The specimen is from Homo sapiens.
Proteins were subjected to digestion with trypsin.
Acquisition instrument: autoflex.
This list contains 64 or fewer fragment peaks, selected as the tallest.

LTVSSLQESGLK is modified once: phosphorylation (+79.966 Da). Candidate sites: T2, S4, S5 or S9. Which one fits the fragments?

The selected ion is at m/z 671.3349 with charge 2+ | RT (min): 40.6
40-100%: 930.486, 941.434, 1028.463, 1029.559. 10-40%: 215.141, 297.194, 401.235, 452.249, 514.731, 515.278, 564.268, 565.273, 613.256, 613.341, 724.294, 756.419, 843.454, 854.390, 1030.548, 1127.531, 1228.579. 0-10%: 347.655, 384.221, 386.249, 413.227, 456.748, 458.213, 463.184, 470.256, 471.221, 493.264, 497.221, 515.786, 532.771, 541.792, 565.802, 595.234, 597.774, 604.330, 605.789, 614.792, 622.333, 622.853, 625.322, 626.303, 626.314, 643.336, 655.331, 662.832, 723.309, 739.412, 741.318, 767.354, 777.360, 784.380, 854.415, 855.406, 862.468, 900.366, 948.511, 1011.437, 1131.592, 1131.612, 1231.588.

Ion(s) y5 at 613.256, y6 at 741.318 and y7 at 854.390: match for S9, no match for S5. b4 at 401.235, y5 at 613.256 and y8 at 941.434 can be matched with the modification on S9, but not with it on S4. The assignment to S9 agrees with y8 at 941.434, y9 at 1028.463 and y10 at 1127.531, while the assignment to T2 does not. The modified site is S9, giving LTVSSLQES(+79.97)GLK.

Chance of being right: 99%
Interpreted peaks: 613.256 y5; 741.318 y6; 854.390 y7; 941.434 y8; 471.221 y8^2; 1028.463 y9; 514.731 y9^2; 1127.531 y10; 564.268 y10^2; 1228.579 y11; 614.792 y11^2; 215.141 b2; 401.235 b4; 515.278 y5-H3PO4; 643.336 y6-H3PO4; 723.309 y6-H2O; 724.294 y6-NH3; 756.419 y7-H3PO4; 843.454 y8-H3PO4; 930.486 y9-H3PO4; 1011.437 y9-NH3; 1029.559 y10-H3PO4; 565.802 y11-H3PO4^2; 605.789 y11-H2O^2; 470.256 b5-H2O; 662.832 p-NH3^2